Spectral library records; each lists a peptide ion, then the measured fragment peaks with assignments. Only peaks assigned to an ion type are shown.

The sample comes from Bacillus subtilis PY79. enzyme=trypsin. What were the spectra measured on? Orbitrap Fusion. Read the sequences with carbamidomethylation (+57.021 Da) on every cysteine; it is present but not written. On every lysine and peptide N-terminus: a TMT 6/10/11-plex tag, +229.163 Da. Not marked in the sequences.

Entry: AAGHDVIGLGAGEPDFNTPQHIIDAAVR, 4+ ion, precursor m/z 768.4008
110.071   0.066 <H immonium>
120.081   0.013 <F immonium>
175.119   0.029 <y1>
187.072   0.015 <GE internal>
213.087   0.037 <PD internal>
230.171   0.023 <intact tag>
372.245   0.011 <b2>
416.263   0.110 <y4>
429.267   0.100 <b3>
474.200   0.021 <PDFN internal>
531.290   0.020 <y5>
538.329   0.117 <a4>
560.821   0.019 <b10^2>
566.326   0.185 <b4>
644.375   0.046 <y6>
653.358   0.018 <a5>
663.340   0.019 <b5-H2O>
681.354   1.000 <b5>
704.375   0.010 <PQHIID internal>
752.426   0.138 <a6>
757.459   0.044 <y7>
780.424   0.200 <b6>
838.427   0.011 <y15-H2O^2>
894.517   0.080 <y8>
950.527   0.065 <b8>
1022.578   0.015 <y9>
1119.630   0.193 <y10>
1220.679   0.017 <y11>
1334.719   0.024 <y12>
1693.870   0.021 <y15>
Confidence: 99%

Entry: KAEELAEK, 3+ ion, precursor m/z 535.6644
230.171   0.197 <intact tag>
376.277   0.160 <y1>
505.321   0.064 <y2>
559.435   0.039 <a1>
576.358   0.090 <y3>
587.431   0.049 <b1>
630.474   0.031 <a2>
658.468   0.027 <b2>
689.441   0.059 <y4>
759.516   0.072 <a3>
787.511   0.118 <b3>
818.485   0.042 <y5>
888.558   0.147 <a4>
916.554   0.262 <b4>
947.529   0.028 <y6>
1001.642   0.075 <a5>
1018.566   0.061 <y7>
1029.638   0.139 <b5>
1100.675   0.105 <b6>
1229.718   0.092 <b7>
1604.989   1.000 <p>
Confidence: 99%

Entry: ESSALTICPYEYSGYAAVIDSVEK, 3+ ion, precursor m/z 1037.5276
133.043   0.065 <C(cam) immonium>
136.076   0.337 <Y immonium>
197.129   0.082 <LT-H2O internal>
201.124   0.068 <ID-CO internal>
215.140   0.068 <LT internal>
229.120   0.057 <ID internal>
230.171   1.000 <intact tag>
233.129   0.223 <PY-CO internal>
261.124   0.155 <PY internal>
293.114   0.070 <YE internal>
376.277   0.714 <y1>
390.168   0.244 <PYE internal>
421.155   0.091 <CPY internal>
446.245   0.065 <b2>
487.313   0.063 <y2-H2O>
505.322   0.356 <y2>
533.280   0.080 <b3>
550.199   0.105 <CPYE internal>
604.318   0.219 <b4>
604.391   0.071 <y3>
689.408   0.071 <a5>
691.423   0.260 <y4>
717.403   0.379 <b5>
790.458   0.063 <a6>
800.440   0.375 <b6-H2O>
806.450   0.274 <y5>
818.451   0.518 <b6>
913.527   0.282 <b7-H2O>
919.536   0.311 <y6>
931.537   0.384 <b7>
1018.602   0.102 <y7>
1063.575   0.115 <a8>
1089.643   0.124 <y8>
1091.567   0.648 <b8>
Confidence: 99%

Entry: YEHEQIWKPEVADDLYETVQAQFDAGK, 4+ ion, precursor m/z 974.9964
101.072   0.064 <Q immonium>
110.072   0.170 <H immonium>
120.081   0.162 <F immonium>
136.076   0.267 <Y immonium>
201.124   0.055 <TV internal>
227.104   0.052 <PE internal>
230.171   0.643 <intact tag>
326.172   0.057 <PEV internal>
376.277   0.364 <y1>
394.694   0.057 <b4^2>
433.299   0.287 <y2>
504.337   0.339 <y3>
522.278   0.093 <b2>
619.364   0.293 <y4>
627.265   0.097 <PEVADD internal>
659.339   0.128 <b3>
766.433   0.241 <y5>
788.380   0.114 <b4>
877.467   0.068 <y6-NH3>
894.491   0.116 <y6>
899.984   0.091 <b10^2>
916.441   0.379 <b5>
949.515   0.066 <b11^2>
965.529   0.131 <y7>
1001.532   0.099 <a6>
1029.524   0.165 <b6>
1076.562   0.091 <y8-NH3>
1091.061   0.044 <b14-H2O^2>
1093.586   0.087 <y8>
1215.611   0.087 <b7>
1544.869   0.100 <a8>
1572.864   1.000 <b8>
1898.023   0.053 <b11>
2312.206   0.291 <b15>
Confidence: 90%

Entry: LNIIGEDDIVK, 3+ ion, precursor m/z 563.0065
102.055   0.032 <E immonium>
159.077   0.054 <GE-CO internal>
187.072   0.104 <GE internal>
230.171   0.168 <intact tag>
231.062   0.017 <DD internal>
284.089   0.013 <GED-H2O internal>
302.099   0.050 <GED internal>
315.260   0.032 <a1>
342.094   0.021 <EDD-H2O internal>
343.255   0.092 <b1>
359.250   0.017 <y1-NH3>
360.105   0.014 <EDD internal>
376.277   0.636 <y1>
417.126   0.048 <GEDD internal>
429.304   0.024 <a2>
457.299   0.501 <b2>
475.346   1.000 <y2>
542.388   0.309 <a3>
570.383   0.747 <b3>
588.430   0.135 <y3>
655.473   0.058 <a4>
683.468   0.383 <b4>
685.447   0.018 <y4-H2O>
703.457   0.077 <y4>
740.489   0.194 <b5>
818.484   0.058 <y5>
841.536   0.026 <a6>
869.531   0.068 <b6>
984.558   0.083 <b7>
1004.548   0.064 <y7>
1081.575   0.021 <b8-H2O>
1082.565   0.021 <b8-NH3>
1099.585   0.609 <b8>
1212.665   0.015 <b9>
Confidence: 99%